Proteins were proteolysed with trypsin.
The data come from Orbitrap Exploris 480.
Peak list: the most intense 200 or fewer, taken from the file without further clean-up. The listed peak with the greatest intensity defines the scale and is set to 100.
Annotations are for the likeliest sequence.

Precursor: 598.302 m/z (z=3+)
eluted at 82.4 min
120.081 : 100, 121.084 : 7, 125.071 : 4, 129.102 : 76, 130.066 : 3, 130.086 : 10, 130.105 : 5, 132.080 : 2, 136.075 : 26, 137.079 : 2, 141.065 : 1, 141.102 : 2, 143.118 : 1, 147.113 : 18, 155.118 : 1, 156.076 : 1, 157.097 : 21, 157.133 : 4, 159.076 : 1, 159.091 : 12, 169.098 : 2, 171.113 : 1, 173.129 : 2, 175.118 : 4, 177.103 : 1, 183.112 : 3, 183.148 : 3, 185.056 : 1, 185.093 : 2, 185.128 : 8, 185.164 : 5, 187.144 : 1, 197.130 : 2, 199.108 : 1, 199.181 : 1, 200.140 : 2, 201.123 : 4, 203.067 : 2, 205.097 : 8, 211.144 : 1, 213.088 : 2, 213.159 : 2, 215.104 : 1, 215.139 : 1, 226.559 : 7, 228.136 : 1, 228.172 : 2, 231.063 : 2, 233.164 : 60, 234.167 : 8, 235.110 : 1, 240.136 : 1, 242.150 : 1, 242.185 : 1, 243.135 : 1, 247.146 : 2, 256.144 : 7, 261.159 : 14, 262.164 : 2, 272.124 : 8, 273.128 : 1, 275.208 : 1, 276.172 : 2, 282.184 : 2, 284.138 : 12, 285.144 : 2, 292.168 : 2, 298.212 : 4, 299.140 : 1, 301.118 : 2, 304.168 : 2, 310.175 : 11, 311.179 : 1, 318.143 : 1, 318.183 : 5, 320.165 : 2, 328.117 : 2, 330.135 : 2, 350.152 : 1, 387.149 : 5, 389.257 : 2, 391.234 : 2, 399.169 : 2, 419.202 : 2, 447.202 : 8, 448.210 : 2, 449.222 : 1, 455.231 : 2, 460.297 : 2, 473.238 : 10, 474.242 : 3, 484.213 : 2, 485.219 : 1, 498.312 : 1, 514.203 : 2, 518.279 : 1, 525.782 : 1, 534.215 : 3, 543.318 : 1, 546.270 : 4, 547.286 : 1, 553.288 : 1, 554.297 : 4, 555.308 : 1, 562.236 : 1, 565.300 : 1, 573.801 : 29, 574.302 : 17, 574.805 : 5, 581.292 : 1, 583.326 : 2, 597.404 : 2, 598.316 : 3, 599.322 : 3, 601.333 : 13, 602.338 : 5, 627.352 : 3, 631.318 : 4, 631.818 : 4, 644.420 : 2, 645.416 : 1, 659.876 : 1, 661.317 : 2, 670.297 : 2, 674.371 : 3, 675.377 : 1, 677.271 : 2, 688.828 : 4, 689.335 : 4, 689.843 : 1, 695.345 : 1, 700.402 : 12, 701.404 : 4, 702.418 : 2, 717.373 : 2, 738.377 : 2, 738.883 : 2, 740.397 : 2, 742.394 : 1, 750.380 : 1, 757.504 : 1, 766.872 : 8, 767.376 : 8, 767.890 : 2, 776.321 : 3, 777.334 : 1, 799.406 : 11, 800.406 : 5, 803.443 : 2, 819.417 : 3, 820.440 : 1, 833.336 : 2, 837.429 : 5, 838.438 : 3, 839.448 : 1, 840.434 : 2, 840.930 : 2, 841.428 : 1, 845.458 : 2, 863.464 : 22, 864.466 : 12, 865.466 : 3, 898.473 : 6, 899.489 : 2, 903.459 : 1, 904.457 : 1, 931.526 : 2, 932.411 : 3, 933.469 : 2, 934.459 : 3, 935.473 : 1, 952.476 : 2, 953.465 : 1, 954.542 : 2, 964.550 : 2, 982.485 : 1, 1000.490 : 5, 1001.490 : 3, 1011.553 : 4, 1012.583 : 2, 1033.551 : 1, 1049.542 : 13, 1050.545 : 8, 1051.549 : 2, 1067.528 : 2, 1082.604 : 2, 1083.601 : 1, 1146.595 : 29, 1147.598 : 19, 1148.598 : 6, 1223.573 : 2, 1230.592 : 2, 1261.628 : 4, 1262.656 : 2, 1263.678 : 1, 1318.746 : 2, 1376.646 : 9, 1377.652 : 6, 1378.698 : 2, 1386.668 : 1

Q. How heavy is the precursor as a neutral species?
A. Evaluating 3 × (m/z − 1.00728) gives 1791.884 Da.

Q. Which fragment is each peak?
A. 147.113 is y1 +K, 310.175 is y2 +Y, 473.238 is y3 +Y, 601.333 is y4 +K, 700.402 is y5 +V, 863.464 is y6 +Y, 1049.542 is y7 +W, 1146.595 is y8 +P, 573.801 is y8^2, 1261.628 is y9 +D, 631.318 is y9^2, 1376.646 is y10 +D, 688.828 is y10^2, 766.872 is y12^2 +GV, 261.159 is b2 +LF, 318.183 is b3 +G, 129.102 is y1-H2O, 130.086 is y1-NH3, 455.231 is y3-H2O, 583.326 is y4-H2O, 233.164 is a2, 157.097 is int GV, 177.103 is int FG-CO, 185.093 is int DP-CO, 205.097 is int FG, 213.088 is int DP, 215.104 is int VD, 228.172 is int VK, 256.144 is int PW-CO, 272.124 is int GVD, 284.138 is int PW, 350.152 is int WY, 387.149 is int GVDD, 391.234 is int YVK, 447.202 is int PWY, 546.270 is int PWYV, 554.297 is int YVKY, 837.429 is int PWYVKY, 120.081 is Imm-F, 136.075 is Imm-Y, 159.091 is Imm-W, 121.084 is Imm-F M+1, 130.105 is y1-H2O M+1, 137.079 is Imm-Y M+1, 234.167 is a2 M+1, 262.164 is b2 M+1, 273.128 is int GVD M+1, 285.144 is int PW M+1, 311.179 is y2 M+1, 448.210 is int PWY M+1, 474.242 is y3 M+1, 574.302 is y8^2 M+1, 574.805 is y8^2 M+2, 602.338 is y4 M+1, 631.818 is y9^2 M+1, 689.335 is y10^2 M+1, 689.843 is y10^2 M+2, 701.404 is y5 M+1, 767.376 is y12^2 M+1, 838.438 is int PWYVKY M+1, 839.448 is int PWYVKY M+2, 864.466 is y6 M+1, 865.466 is y6 M+2, 1050.545 is y7 M+1, 1051.549 is y7 M+2, 1147.598 is y8 M+1, 1148.598 is y8 M+2, 1377.652 is y10 M+1

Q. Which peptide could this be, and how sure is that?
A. LFGVDDPWYVKYYK (prob. 0.99)

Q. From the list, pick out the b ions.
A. b2 and b3.

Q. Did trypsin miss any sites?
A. The sequence shows 1: after K11.

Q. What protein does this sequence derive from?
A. ABC-type dipeptide/oligopeptide/nickel transport system, permease component (Ferpe_1461, H9UDD7), residues 131 to 144.